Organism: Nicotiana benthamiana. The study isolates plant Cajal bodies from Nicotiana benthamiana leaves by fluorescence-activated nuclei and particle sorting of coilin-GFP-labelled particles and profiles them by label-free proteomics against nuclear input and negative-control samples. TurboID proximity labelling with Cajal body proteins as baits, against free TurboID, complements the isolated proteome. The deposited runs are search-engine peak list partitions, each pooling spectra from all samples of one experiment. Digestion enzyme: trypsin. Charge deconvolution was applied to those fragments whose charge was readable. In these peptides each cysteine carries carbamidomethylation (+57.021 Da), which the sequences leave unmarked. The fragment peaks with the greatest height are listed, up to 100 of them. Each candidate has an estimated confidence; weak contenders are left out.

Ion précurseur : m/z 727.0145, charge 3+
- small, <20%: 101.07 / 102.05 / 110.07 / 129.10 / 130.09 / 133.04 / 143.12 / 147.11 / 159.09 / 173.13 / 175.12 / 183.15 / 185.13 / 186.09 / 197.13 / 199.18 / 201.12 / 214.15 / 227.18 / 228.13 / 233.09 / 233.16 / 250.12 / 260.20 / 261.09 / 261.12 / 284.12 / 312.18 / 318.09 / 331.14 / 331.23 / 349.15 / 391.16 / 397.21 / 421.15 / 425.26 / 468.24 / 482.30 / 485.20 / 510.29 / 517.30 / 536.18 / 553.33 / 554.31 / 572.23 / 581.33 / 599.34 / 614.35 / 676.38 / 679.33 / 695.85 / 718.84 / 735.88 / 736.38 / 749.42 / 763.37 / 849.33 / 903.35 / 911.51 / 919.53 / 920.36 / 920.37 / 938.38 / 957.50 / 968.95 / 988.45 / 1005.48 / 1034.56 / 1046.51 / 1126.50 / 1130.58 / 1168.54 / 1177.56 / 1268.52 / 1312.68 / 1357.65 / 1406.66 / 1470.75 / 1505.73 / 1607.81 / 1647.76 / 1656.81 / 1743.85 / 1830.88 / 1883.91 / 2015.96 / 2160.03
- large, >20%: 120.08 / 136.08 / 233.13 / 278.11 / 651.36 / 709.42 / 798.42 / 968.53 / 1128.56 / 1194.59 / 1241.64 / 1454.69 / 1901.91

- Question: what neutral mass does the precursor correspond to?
  First m/z − 1.00728, then × 3: 2178.022 Da.

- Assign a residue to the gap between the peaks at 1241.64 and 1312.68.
  Difference 71.04, in line with alanine (A) (residue mass 71.04).

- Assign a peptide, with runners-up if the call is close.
  * YNASSGEGTALCGIFPEIHR (0.99)

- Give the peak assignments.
  102.05 (imm E), 110.07 (imm H), 120.08 (imm F), 133.04 (imm C(cam)), 136.08 (imm Y), 175.12 (y1), 185.13 (internal-AL), 186.09 (internal-NA), 250.12 (a2), 261.09 (b2-NH3), 278.11 (b2), 312.18 (y2), 331.14 (b3-H2O), 349.15 (b3), 425.26 (y3), 554.31 (y4), 651.36 (y5), 735.88 (y13++), 736.38 (y13++ isotope), 798.42 (y6), 849.33 (b9-H2O), 911.51 (y7), 920.37 (b10-H2O), 938.38 (b10), 968.53 (y8), 1128.56 (y9), 1241.64 (y10), 1268.52 (b13), 1312.68 (y11), 1470.75 (y13), 1656.81 (y15), 1743.85 (y16), 1830.88 (y17), 1883.91 (y18-H2O), 1901.91 (y18), 2015.96 (y19)

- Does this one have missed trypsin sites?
  The peptide contains none.